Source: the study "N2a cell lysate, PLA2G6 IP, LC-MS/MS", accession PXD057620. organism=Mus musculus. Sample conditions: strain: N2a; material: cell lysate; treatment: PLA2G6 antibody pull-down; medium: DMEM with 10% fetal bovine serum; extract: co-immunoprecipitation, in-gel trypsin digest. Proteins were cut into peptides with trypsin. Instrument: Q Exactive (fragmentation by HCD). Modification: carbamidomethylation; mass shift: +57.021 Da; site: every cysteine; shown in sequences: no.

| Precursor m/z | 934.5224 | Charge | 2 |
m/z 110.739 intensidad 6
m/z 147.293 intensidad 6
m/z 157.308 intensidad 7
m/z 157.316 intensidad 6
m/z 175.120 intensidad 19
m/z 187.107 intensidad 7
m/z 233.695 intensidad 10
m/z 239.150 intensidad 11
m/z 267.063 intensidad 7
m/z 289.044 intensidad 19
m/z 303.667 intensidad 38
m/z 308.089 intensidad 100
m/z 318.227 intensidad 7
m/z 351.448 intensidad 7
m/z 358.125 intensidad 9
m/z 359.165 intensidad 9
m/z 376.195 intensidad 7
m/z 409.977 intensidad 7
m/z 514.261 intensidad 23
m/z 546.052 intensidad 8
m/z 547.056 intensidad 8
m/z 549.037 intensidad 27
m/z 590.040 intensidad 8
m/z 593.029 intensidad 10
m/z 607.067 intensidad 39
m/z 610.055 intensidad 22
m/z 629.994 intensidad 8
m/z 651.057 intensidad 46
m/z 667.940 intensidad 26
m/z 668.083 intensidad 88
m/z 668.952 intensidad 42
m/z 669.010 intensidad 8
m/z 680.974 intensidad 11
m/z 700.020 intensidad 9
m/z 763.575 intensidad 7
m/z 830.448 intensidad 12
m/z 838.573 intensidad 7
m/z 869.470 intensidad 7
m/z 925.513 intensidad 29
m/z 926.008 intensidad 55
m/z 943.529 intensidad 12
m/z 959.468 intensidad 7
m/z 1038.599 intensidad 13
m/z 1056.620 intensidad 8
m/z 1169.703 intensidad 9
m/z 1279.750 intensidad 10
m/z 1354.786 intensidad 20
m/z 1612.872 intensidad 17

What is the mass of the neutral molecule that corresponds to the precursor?
A neutral mass of 1867.030 Da follows from (m/z − 1.00728) × 2.

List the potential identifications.
VREEGQLILLQNVSNR 0.99

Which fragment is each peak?
926.01,prec-17^2
925.51,b8
514.26,b4
1354.79,y12
175.12,y1
1612.87,y14
1038.60,b9
943.53,y8
830.45,y7
239.15,b2-17
1279.75,b11
359.17,y3-17
1169.70,y10
1056.62,y9
376.20,y3

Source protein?
85/88 kDa calcium-independent phospholipase A2 (Pla2g6, P97819), residues 38 to 53.

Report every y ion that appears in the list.
y1, y3, y7, y8, y9, y10, y12 and y14.

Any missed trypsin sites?
Missed cleavages: 1; C-terminal to R2.